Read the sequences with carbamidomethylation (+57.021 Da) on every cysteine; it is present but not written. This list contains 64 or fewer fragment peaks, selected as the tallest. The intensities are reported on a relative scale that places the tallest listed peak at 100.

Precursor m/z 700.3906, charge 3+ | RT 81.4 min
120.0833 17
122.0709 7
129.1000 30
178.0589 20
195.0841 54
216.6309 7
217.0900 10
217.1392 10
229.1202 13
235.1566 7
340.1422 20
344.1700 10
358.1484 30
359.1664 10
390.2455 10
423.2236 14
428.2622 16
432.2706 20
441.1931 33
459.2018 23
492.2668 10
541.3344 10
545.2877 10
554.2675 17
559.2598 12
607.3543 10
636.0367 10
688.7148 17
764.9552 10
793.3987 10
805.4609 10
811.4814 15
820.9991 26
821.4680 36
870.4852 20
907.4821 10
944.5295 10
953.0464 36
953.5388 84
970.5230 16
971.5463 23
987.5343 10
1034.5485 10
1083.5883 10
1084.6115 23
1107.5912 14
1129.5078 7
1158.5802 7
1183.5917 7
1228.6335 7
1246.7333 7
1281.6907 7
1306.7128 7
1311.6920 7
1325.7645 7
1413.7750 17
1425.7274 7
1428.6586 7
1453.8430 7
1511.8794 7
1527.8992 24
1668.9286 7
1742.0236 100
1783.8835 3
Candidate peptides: {"GHYTIGKEIIDLVLDRTR": "90%"}
Molecular formula: C93H155N27O28
Calculated mass: 2098.1535 Da
Mass error: -1.7 ppm
Labelled peaks: 195.0841 [b2+] | 229.1202 [int ID] | 340.1422 [b3-H2O+] | 358.1484 [b3+] | 428.2622 [y7-NH3++] | 432.2706 [y3+] | 441.1931 [b4-H2O+] | 459.2018 [b4+] | 554.2675 [b5-H2O+] | 820.9991 [y14++] | 944.5295 [y16-NH3++] | 953.0464 [y16++] | 970.5230 [y8-NH3+] | 1325.7645 [y11-NH3+] | 1453.8430 [y12-NH3+] | 1527.8992 [y13+] | 1742.0236 [y15+]

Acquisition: This sample is of Cyprinus carpio origin. The sample: material: skin mucus; treatment: Ichthyophthirius multifiliis exposure by cohabitation; time: 1 day post-exposure; group: exposed 1 day. For digestion, trypsin was used. The experiment used TripleTOF 5600 as its mass spectrometer.